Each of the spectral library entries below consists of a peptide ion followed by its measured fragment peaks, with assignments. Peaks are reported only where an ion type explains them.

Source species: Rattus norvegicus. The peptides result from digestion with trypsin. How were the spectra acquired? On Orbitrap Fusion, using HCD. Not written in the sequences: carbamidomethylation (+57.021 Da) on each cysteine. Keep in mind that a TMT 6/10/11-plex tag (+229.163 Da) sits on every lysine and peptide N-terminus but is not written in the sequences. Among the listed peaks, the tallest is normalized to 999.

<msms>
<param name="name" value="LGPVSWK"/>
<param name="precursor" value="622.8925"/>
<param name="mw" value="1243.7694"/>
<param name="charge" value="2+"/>
<msms>
<pt mz="230.170" intensity="999" ann="whole tag"/>
<pt mz="649.387" intensity="374" ann="y3"/>
<pt mz="902.530" intensity="368" ann="y6"/>
<pt mz="376.276" intensity="285" ann="y1"/>
<pt mz="343.254" intensity="281" ann="b1"/>
<pt mz="315.259" intensity="272" ann="a1"/>
<pt mz="562.355" intensity="225" ann="y2"/>
<pt mz="400.276" intensity="215" ann="b2"/>
<pt mz="568.402" intensity="175" ann="a4"/>
<pt mz="845.509" intensity="160" ann="y5"/>
<pt mz="596.397" intensity="136" ann="b4"/>
<pt mz="683.429" intensity="130" ann="b5"/>
<pt mz="841.514" intensity="62" ann="a6"/>
<pt mz="655.434" intensity="48" ann="a5"/>
<pt mz="497.329" intensity="41" ann="b3"/>
<pt mz="869.509" intensity="40" ann="b6"/>
<pt mz="748.456" intensity="39" ann="y4"/>
<pt mz="631.377" intensity="31" ann="y3-H2O"/>
<pt mz="665.418" intensity="30" ann="b5-H2O"/>
<pt mz="155.081" intensity="28" ann="internal GP"/>
<pt mz="372.281" intensity="26" ann="a2"/>
<pt mz="254.150" intensity="21" ann="internal GPV"/>
<pt mz="284.160" intensity="20" ann="internal PVS"/>
<pt mz="884.518" intensity="19" ann="y6-H2O"/>
<pt mz="851.497" intensity="19" ann="b6-H2O"/>
<pt mz="341.182" intensity="16" ann="internal GPVS"/>
<pt mz="159.091" intensity="15" ann="immonium W"/>
<pt mz="613.889" intensity="11" ann="p-H2O^2"/>
</msms>
</msms>
Estimated confidence: 99%